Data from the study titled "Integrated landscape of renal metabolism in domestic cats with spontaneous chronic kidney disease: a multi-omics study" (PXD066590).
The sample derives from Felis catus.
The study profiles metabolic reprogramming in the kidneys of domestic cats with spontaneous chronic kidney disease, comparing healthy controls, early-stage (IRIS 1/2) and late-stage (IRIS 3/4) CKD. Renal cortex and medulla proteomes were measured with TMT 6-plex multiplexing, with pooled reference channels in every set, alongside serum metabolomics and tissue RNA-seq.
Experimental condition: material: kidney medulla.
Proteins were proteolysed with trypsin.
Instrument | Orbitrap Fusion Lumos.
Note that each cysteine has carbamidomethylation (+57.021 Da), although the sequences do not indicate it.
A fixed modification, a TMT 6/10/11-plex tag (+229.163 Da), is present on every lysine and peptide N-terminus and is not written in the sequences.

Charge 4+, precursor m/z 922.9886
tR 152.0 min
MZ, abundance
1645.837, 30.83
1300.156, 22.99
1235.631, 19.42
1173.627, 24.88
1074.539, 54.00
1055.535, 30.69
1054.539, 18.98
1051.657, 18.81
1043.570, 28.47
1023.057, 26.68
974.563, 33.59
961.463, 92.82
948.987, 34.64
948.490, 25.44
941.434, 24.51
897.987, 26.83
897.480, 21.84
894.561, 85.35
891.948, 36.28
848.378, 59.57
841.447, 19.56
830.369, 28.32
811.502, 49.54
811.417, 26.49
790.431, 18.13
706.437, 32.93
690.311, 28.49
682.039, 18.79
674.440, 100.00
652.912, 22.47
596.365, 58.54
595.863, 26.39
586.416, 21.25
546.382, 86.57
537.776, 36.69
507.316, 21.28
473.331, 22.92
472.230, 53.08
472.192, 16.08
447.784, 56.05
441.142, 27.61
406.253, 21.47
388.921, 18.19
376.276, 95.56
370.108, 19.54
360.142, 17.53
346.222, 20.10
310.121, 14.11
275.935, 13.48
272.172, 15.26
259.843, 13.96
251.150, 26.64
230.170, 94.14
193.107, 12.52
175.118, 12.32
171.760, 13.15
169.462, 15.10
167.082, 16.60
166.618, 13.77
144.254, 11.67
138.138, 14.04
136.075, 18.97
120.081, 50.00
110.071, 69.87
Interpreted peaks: y1 +K (376.276); y3 +GL (546.382); y4 +Q (674.440); y5 +H (811.502); y5(2+) (406.253); y6 +Y (974.563); y13(2+) (897.480); y15(3+) +HL (682.039); b4 (690.311); b6 +AS (848.378); b7 +L (961.463); b8 +I (1074.539); b9 +V (1173.627); b13 (1645.837); b14(2+) +H (891.948); b15(2+) +L (948.490); b6-H2O (830.369); b20-NH3(2+) (1235.631); b21-NH3(2+) (1300.156); internal LH (251.150); internal TEE (360.142); immonium H (110.071); immonium F (120.081); immonium Y (136.075); cleaved tag (230.170); y13(2+) M+1 (897.987); b15(2+) M+1 (948.987)
Candidate sequences: {"ANCDASLIVTEELHLITFETEVYHQGLK": 0.99}
Calculated mass: 3687.9224 Da
Share of listed intensity explained: 56%
Bond coverage: 13 of 27
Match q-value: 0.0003
Residues whose order the peaks leave open: A1-D4, A5-S6, T10-L13, I16-V22, G26-L27